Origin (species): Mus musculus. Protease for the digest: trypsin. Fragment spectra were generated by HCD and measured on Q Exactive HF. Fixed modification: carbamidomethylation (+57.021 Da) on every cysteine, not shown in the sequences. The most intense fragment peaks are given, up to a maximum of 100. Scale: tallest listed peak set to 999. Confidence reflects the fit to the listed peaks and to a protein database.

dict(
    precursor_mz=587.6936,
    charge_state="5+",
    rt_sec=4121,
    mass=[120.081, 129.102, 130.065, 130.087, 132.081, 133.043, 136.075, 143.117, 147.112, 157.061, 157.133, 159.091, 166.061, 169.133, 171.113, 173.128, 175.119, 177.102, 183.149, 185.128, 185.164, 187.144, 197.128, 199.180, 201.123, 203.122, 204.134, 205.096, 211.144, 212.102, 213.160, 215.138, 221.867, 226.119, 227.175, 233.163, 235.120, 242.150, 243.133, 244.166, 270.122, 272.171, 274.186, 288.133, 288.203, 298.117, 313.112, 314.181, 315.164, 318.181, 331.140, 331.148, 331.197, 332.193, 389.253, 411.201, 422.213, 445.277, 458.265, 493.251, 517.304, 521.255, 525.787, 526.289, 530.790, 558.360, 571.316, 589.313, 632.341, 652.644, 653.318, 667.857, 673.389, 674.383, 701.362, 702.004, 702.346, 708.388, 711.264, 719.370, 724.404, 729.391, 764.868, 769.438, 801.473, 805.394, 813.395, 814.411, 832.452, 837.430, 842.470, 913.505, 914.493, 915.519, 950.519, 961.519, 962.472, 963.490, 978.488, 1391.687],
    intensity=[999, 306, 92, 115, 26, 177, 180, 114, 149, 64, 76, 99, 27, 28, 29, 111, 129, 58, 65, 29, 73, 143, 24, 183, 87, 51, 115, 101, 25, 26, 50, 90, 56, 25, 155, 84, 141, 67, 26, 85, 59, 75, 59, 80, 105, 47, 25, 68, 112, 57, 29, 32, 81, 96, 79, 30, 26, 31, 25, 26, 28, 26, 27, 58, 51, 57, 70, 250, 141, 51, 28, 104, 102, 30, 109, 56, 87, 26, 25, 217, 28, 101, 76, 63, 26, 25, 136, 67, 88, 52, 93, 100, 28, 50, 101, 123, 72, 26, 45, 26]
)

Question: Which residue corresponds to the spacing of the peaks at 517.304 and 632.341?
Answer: Subtraction gives 115.037, which matches the residue mass of aspartate (D) (115.027).

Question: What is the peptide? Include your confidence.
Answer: KFIQDSIFGLCPHMTEDNKDLIQGK
How sure: 0.99

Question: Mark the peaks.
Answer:
ion	m/z
immonium F	120.081
y1-H2O	129.102
y1-NH3	130.087
immonium C(cam)	133.043
y1	147.112
y2	204.134
y3-H2O	314.181
y3-NH3	315.164
int(IFG)	318.181
int(GLC)	331.140
y3	332.193
b3	389.253
y4	445.277
y8 2+	458.265
b4	517.304
y5	558.360
b5	632.341
y17 3+	652.644
y6	673.389
b6-H2O	701.362
b6-NH3	702.346
b6	719.370
y13 2+	764.868
y7	801.473
y14 2+	813.395
b7	832.452
y8	915.519
b8-H2O	961.519
y17 2+	978.488
y12	1391.687

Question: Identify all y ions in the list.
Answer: y1, y2, y3, y4, y5, y6, y7, y8, y12, y13, y14 and y17.

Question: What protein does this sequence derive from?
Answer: Protein disulfide-isomerase A3 (Pdia3, P27773), residues 234 to 258.

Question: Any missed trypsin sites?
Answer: After K1 and K19; 2 in total.

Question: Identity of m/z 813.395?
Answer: Identity of m/z 813.395: y14 2+ - the last 14 residues (PHMTEDNKDLIQGK), charge 2+.